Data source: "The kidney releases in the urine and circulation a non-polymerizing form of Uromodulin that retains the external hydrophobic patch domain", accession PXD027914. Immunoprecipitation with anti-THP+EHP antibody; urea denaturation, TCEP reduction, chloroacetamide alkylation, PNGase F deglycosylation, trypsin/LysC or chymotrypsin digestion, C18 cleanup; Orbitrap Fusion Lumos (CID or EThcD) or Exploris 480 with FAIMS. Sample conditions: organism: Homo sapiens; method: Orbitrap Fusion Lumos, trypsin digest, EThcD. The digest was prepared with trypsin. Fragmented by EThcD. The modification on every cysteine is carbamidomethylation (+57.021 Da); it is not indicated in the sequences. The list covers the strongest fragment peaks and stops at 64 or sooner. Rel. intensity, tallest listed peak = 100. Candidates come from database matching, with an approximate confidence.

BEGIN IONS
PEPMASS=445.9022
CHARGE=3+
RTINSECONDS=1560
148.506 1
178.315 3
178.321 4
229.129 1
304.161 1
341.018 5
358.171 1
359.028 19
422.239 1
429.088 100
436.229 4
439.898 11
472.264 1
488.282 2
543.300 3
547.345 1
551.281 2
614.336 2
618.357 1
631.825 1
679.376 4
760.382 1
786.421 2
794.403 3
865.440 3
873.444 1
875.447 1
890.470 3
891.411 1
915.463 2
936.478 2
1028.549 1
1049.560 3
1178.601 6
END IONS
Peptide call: QYIEKDAALER (0.99)
PTMs: none
Monoisotopic mass: 1334.6830 Da
Intensity explained: 24%
Bond coverage: 9 of 10
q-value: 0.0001
Observed mass: 1334.685 Da
Stretches of unproven order: Q1-Y2
Matched peaks: 304.161 (y2), 422.239 (c3), 439.898 (parent-H2O³⁺), 472.264 (z4), 488.282 (y4), 543.300 (z5), 551.281 (c4), 679.376 (c5), 786.421 (z7), 794.403 (c6), 865.440 (c7), 915.463 (z8), 936.478 (c8), 1028.549 (z9), 1049.560 (c9), 1178.601 (c10)